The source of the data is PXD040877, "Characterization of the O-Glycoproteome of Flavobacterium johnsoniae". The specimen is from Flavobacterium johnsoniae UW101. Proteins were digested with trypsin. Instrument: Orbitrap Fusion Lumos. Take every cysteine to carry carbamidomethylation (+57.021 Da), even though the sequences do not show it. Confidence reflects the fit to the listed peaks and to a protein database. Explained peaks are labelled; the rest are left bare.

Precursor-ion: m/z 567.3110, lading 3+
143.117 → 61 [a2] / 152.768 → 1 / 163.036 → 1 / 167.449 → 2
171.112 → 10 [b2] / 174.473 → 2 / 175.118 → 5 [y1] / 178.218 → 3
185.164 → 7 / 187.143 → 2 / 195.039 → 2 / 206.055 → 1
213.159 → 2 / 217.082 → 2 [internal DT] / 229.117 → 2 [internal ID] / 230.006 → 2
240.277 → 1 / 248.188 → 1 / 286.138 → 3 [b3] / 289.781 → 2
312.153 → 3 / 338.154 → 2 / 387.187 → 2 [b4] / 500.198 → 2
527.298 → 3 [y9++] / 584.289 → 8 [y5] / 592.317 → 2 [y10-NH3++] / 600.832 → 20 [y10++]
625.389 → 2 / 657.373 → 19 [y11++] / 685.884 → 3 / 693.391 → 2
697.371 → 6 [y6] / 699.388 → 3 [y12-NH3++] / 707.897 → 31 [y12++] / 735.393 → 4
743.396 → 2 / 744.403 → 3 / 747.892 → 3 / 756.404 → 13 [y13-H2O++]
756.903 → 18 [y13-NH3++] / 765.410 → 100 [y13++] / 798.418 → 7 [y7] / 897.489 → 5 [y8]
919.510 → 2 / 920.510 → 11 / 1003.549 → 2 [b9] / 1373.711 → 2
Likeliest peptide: GIDTLFRVTLGNHTR (confident)
PTMs: none; Monoisotopic mass: 1698.9166 Da; Error: -3.2 ppm; Bonds covered: 10 of 14